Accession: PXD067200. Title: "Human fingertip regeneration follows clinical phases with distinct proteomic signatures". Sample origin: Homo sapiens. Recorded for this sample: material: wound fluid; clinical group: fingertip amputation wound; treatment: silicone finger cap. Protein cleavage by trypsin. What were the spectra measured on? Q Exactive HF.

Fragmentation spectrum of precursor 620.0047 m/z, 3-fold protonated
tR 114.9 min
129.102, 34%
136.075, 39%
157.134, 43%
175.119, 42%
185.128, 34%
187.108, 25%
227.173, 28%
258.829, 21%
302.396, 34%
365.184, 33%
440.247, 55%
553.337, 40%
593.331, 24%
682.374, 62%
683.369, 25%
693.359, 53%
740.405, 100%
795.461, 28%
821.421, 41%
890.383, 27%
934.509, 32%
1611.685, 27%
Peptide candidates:
1. [+42.0106]-VLQGLEIELQSQLSMK: fairly confident, 90%
Modified residues: acetylation on the N-terminus
Formula: C81H140N20O27S
Mass error: +0.3 ppm
Matched intensity: 48%
Cleavages seen: 8 of 15
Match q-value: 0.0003
Source protein: Keratin, type I cytoskeletal 16 (KRT16, P08779)
Protein positions: 339-354
Taxon: Homo sapiens
Residues the ladder does not order: V1-G4, S11-L13, S14-K16
Assigned peaks: 129.10 -> y1-H2O, 227.17 -> a2, 365.18 -> y3, 440.25 -> b4, 553.34 -> b5, 682.37 -> b6, 693.36 -> y6, 795.46 -> b7, 821.42 -> y7, 934.51 -> y8